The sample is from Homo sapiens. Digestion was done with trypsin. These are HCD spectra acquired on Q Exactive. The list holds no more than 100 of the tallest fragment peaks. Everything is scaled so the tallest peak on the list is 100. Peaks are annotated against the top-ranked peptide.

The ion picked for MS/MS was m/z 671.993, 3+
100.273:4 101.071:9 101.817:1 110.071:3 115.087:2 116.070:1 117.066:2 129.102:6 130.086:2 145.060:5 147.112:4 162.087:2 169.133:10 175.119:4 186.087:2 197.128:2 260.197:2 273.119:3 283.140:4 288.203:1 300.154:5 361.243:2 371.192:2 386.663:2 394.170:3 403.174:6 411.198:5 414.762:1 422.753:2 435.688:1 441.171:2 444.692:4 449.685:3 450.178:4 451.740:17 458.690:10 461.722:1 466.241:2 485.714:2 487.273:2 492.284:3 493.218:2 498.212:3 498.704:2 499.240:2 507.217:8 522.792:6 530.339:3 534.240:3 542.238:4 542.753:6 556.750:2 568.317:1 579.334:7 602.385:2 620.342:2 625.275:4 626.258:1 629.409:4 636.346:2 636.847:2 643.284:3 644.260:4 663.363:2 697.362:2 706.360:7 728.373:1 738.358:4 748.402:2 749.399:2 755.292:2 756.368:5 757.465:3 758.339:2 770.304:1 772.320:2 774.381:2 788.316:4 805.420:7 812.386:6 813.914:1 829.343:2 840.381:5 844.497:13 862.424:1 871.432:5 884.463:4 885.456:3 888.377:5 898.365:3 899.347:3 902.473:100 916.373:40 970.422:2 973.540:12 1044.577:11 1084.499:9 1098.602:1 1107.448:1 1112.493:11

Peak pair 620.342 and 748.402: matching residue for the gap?
Difference 128.060, in line with glutamine (Q) (residue mass 128.059).

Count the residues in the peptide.
Residues: 18.

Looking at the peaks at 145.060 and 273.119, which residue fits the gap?
The separation is 128.059, consistent with glutamine (Q) at residue mass 128.059.

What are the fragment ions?
147.112 [y1], 260.197 [y2], 361.243 [y3], 492.284 [y4], 620.342 [y5], 748.402 [y6], 805.420 [y7], 902.473 [y8], 451.740 [y8++], 1098.602 [y10], 749.399 [y13++], 813.914 [y14++], 871.432 [y15++], 145.060 [b2], 273.119 [b3], 788.316 [b7], 916.373 [b8], 458.690 [b8++], 507.217 [b9++], 1112.493 [b10], 556.750 [b10++], 129.102 [y1-H2O], 130.086 [y1-NH3], 884.463 [y8-H2O], 885.456 [y8-NH3], 862.424 [y15-H2O++], 770.304 [b7-H2O], 898.365 [b8-H2O], 899.347 [b8-NH3], 449.685 [b8-H2O++], 450.178 [b8-NH3++], 498.212 [b9-H2O++], 498.704 [b9-NH3++], 625.275 [b12-NH3++], 117.066 [a2], 888.377 [a8], 1084.499 [a10], 169.133 [internal-PV-CO], 186.087 [internal-GQ], 197.128 [internal-PV], 283.140 [internal-PGQ], 411.198 [internal-PGQQ], 542.238 [internal-PGQQM], 643.284 [internal-PGQQMT], 101.071 [Q immonium]

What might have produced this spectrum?
SGQS[+27.9949]EDRQPVPGQQMTLK 90%